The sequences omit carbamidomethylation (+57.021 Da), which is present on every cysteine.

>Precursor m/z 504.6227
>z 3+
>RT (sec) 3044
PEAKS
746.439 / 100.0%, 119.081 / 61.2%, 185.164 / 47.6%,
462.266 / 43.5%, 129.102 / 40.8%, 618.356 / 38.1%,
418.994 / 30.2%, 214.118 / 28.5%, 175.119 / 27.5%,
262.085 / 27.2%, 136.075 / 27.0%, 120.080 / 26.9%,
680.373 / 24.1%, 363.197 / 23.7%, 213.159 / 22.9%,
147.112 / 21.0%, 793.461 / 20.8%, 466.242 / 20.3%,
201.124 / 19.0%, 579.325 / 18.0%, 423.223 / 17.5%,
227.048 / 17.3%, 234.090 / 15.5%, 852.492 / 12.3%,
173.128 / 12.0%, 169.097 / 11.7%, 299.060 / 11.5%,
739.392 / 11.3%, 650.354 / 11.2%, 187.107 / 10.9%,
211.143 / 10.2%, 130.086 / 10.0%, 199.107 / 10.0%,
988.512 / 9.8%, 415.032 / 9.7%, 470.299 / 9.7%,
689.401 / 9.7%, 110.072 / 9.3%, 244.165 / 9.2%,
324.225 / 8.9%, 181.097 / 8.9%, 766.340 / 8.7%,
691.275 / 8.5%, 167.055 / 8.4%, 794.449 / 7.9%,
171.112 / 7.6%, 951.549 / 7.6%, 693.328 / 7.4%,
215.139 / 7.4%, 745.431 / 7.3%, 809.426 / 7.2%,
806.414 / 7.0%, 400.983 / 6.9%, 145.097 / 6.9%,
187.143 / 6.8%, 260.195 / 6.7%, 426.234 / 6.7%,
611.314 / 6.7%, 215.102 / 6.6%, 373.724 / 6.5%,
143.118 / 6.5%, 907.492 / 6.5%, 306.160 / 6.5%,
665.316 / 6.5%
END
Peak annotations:
185.164  a2
462.266  y4
618.356  y6
175.119  y1
363.197  y3
213.159  b2
650.354  y13++
988.512  y10
426.234  int PTLN
611.314  int PTLNQG
Top hit: IVPTLNQGAGVVTSR (prob. 99%)
Modifications: none
Formula: C65H114N20O21
Precursor error: -0.3 ppm
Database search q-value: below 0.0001
Species: Nasonia vitripennis
Observed mass: 1510.846 Da
Residues the ladder does not order: I1-V2, P3-L5, N6-A9, G10-V11, T13-S14
Likely co-fragmented peptide: VNLTIGAYR (2+), giving b2 214.118, y4 466.242, y5 579.325, y6 680.373, y7 793.461, y8 907.492

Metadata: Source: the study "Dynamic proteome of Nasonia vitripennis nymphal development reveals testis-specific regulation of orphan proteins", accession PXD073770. The sample was sourced from Nasonia vitripennis. Enzymatic digestion was performed using trypsin. The measurements were made on Q Exactive HF.